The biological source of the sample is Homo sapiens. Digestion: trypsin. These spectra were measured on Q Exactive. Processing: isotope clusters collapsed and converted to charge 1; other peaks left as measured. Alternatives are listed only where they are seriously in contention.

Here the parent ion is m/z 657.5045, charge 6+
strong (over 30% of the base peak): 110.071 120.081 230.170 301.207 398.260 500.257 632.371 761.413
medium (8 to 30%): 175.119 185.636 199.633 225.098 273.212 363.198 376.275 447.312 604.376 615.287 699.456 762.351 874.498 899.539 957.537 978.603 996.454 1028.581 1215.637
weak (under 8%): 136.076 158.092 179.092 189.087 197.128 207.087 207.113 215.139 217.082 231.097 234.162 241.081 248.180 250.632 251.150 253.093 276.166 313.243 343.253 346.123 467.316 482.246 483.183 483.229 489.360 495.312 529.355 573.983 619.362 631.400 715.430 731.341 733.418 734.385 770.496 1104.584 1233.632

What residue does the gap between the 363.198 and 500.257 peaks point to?
The match is histidine (H): gap 137.059, residue mass 137.059.

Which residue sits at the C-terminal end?
Arginine, i.e. R.

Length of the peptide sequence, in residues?
It contains 29 residues.

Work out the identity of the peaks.
y1 +R (175.12) | y2 +T (276.17) | y3 +S (363.20) | y4 +H (500.26) | y4^2 (250.63) | y5 +D (615.29) | y6 +F (762.35) | y8 +SF (996.45) | b1 +(+229.16)-A (301.21) | b2 +P (398.26) | b3 +P (495.31) | b4 +H (632.37) | b5 +E (761.41) | b6 +L (874.50) | b8 +TE (1104.58) | b9 +E (1233.63) | b11^3 +EK(+229.16) (573.98) | y1-NH3 (158.09) | y4-H2O (482.25) | y4-NH3 (483.23) | b7-H2O (957.54) | a1 (273.21) | a3 (467.32) | a4 (604.38) | a5 (733.42) | int. ST (189.09) | int. LT-H2O (197.13) | int. HS-H2O (207.09) | int. LT (215.14) | int. SE (217.08) | int. HS (225.10) | int. TE (231.10) | int. LH (251.15) | int. DH (253.09) | int. SEE (346.12) | int. HSEE (483.18) | Imm-H (110.07) | Imm-F (120.08) | cleaved tag (230.17)

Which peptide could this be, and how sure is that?
(+229.16)-APPHELTEEEK(+229.16)QQILHSEEFLSFFDHSTR
Reliability: 99%
Alternatives: none close

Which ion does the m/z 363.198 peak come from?
The ion y3 accounts for m/z 363.198: the last 3 residues (STR), charge 1+.

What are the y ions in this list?
y1, y2, y3, y4, y5, y6 and y8.

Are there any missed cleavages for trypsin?
Uncut after K11; total 1.